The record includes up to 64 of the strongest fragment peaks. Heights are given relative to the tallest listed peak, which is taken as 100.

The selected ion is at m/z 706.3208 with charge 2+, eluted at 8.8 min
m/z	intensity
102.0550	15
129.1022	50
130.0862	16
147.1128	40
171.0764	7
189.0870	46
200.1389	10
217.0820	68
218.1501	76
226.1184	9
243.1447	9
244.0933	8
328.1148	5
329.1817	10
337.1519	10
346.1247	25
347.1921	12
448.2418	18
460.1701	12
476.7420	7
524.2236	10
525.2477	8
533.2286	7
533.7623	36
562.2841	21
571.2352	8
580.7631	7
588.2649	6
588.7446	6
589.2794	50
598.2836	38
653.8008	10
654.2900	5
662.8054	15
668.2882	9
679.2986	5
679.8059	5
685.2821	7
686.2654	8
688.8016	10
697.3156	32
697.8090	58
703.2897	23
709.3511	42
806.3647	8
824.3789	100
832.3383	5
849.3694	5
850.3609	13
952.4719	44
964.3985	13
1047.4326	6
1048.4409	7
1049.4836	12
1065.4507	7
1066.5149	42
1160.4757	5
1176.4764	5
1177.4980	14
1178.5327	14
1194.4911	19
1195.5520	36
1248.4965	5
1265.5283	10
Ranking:
1) SEENKDFNTEAK (confidence 0.99)
Modifications: none | Mass error: +0.5 ppm | From protein: TM2 domain-containing protein (Celly_1754, F0RBF6) | Observed mass: 1410.627 Da | Order not shown by the fragments: none
Ions assigned:
| m/z | ion |
|---|---|
| 147.11 | y(1) +K |
| 218.15 | y(2) +A |
| 347.19 | y(3) +E |
| 448.24 | y(4) +T |
| 562.28 | y(5) +N |
| 709.35 | y(6) +F |
| 824.38 | y(7) +D |
| 952.47 | y(8) +K |
| 476.74 | y(8)^2 |
| 1066.51 | y(9) +N |
| 533.76 | y(9)^2 |
| 1195.55 | y(10) +E |
| 598.28 | y(10)^2 |
| 662.81 | y(11)^2 +E |
| 217.08 | b(2) +SE |
| 346.12 | b(3) +E |
| 460.17 | b(4) +N |
| 588.26 | b(5) +K |
| 703.29 | b(6) +D |
| 850.36 | b(7) +F |
| 964.40 | b(8) +N |
| 1065.45 | b(9) +T |
| 533.23 | b(9)^2 |
| 1194.49 | b(10) +E |
| 1265.53 | b(11) +A |
| 129.10 | y(1)-H2O |
| 130.09 | y(1)-NH3 |
| 200.14 | y(2)-H2O |
| 329.18 | y(3)-H2O |
| 806.36 | y(7)-H2O |
| 1049.48 | y(9)-NH3 |
| 525.25 | y(9)-NH3^2 |
| 1178.53 | y(10)-NH3 |
| 589.28 | y(10)-H2O^2 |
| 653.80 | y(11)-H2O^2 |
| 654.29 | y(11)-NH3^2 |
| 328.11 | b(3)-H2O |
| 571.24 | b(5)-NH3 |
| 685.28 | b(6)-H2O |
| 686.27 | b(6)-NH3 |
| 1047.43 | b(9)-H2O |
| 524.22 | b(9)-H2O^2 |
| 1176.48 | b(10)-H2O |
| 588.74 | b(10)-H2O^2 |
| 1248.50 | b(11)-NH3 |
| 189.09 | a(2) |
| 697.32 | prec-H2O^2 |
| 697.81 | prec-NH3^2 |
| 243.14 | internal-NK |
| 244.09 | internal-EN |
| 102.06 | imm. E |
| 1048.44 | b(9)-H2O iso1 |

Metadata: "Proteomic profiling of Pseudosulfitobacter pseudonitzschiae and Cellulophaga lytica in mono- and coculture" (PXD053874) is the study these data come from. The study's record names Cellulophaga lytica and Pseudosulfitobacter pseudonitzschiae. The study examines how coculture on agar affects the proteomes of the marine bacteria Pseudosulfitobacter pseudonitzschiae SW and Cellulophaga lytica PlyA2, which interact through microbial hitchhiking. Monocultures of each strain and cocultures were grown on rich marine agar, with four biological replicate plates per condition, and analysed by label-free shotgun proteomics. The sample: material: cells from agar colonies; medium: RMAR agar (1.2% agar). Enzymatic digestion was performed using trypsin. Fragmentation was carried out by HCD, with Orbitrap Exploris 480 as the instrument.